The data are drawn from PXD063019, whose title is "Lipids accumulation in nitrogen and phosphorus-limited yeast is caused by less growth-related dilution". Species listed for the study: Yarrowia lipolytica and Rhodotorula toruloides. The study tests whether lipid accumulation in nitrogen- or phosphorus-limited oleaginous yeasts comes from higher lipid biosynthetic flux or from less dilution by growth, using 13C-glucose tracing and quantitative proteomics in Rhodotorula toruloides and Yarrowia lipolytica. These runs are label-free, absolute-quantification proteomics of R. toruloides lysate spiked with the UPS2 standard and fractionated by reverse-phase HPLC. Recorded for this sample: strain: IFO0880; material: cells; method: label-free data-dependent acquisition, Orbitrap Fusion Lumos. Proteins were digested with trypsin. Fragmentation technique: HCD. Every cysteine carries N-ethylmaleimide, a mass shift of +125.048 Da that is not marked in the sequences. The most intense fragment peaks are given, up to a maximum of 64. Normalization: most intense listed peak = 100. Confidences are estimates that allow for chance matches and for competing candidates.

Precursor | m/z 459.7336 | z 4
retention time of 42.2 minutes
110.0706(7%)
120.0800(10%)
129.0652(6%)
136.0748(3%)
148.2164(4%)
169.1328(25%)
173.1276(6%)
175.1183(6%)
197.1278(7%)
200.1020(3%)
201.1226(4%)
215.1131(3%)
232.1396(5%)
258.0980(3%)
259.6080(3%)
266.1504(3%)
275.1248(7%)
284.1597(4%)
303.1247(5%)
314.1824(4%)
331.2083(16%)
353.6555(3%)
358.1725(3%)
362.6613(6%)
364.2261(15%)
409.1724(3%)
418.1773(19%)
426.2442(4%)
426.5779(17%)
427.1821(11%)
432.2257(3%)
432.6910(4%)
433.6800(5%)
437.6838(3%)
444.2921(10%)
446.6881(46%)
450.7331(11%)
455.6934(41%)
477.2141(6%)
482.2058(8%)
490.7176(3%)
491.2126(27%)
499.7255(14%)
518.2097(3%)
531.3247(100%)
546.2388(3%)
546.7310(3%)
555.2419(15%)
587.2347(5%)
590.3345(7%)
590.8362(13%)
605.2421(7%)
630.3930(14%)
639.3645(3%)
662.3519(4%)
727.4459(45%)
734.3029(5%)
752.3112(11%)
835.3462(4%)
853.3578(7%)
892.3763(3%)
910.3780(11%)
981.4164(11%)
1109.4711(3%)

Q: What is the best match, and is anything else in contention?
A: HHQDSFTGAQPVSIVGR (confidence 99%)

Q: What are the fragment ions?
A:
mz,ion
110.07,immonium H
120.08,immonium F
129.07,int. GA
169.13,int. PV-28
173.13,int. SI-28
175.12,y1
197.13,int. PV
200.10,int. AQ
201.12,int. SI
215.11,y2-17
232.14,y2
259.61,b4(2+)
266.15,int. PVS-18
275.12,b2
284.16,int. PVS
303.12,b5(2+)
314.18,y3-17
331.21,y3
358.17,int. TGAQ
364.23,y7(2+)
418.18,b7-18(2+)
427.18,b7(2+)
444.29,y4
446.69,b8-18(2+)
455.69,b8(2+)
482.21,b9-18(2+)
491.21,b9(2+)
518.21,b4
531.32,y5
546.24,b10-18(2+)
546.73,b10-17(2+)
555.24,b10(2+)
587.23,b5-18
605.24,b5
630.39,y6
727.45,y7
734.30,b6-18
752.31,b6
835.35,b7-18
853.36,b7
892.38,b8-18
910.38,b8
981.42,b9
1109.47,b10

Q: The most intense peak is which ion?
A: The ion observed at m/z 531.3247 is y5. It represents the last 5 residues (SIVGR), charge 1+.

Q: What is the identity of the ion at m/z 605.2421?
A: The peak at m/z 605.2421 is b5: the first 5 residues (HHQDS), charge 1+.